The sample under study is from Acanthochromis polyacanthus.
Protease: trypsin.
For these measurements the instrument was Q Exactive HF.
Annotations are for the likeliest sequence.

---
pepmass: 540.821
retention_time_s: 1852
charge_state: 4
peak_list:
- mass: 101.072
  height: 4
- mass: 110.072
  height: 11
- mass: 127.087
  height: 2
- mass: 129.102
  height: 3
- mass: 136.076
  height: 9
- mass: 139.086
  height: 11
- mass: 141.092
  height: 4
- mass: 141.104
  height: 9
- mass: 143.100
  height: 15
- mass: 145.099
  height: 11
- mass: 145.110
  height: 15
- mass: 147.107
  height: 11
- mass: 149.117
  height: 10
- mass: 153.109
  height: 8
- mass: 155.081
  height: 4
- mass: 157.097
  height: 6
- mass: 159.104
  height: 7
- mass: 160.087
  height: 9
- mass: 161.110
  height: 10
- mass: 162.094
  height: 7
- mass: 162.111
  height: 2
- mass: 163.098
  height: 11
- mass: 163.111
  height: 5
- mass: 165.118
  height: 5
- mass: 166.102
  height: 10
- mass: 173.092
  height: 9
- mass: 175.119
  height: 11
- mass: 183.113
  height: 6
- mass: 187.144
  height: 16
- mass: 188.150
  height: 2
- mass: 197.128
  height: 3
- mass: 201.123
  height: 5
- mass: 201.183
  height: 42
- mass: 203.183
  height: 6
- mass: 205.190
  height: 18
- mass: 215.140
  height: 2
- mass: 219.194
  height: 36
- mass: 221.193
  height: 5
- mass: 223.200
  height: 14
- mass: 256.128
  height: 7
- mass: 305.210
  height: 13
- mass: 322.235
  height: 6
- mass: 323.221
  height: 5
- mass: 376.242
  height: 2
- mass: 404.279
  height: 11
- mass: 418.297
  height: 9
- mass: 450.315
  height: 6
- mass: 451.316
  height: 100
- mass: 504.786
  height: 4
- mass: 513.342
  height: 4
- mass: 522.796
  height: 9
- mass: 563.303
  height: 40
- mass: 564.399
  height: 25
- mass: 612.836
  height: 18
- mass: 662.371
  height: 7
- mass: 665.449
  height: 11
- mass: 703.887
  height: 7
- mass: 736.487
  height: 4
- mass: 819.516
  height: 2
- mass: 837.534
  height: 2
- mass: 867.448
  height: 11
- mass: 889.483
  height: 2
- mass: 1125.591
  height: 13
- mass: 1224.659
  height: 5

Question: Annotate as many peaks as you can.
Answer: {"451.316": "y1", "563.303": "b7++", "564.399": "y2", "612.836": "b8++", "1125.591": "b7", "305.210": "intact tag", "665.449": "y3", "703.887": "b10-H2O++", "662.371": "b9++", "1224.659": "b8", "736.487": "y4", "819.516": "y5-H2O", "837.534": "y5"}

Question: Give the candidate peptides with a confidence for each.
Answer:
1. [+304.2054]-FRGPFTDVVTATLK[+304.2054] (confident, 99%)

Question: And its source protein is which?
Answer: VAMP associated protein B and C (A0A3Q1FBT7), residues 18 to 31.

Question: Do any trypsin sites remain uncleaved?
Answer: Uncut after R2; total 1.

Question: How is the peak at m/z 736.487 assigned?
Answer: m/z 736.487 = y4; the last 4 residues (ATLK), charge 1+.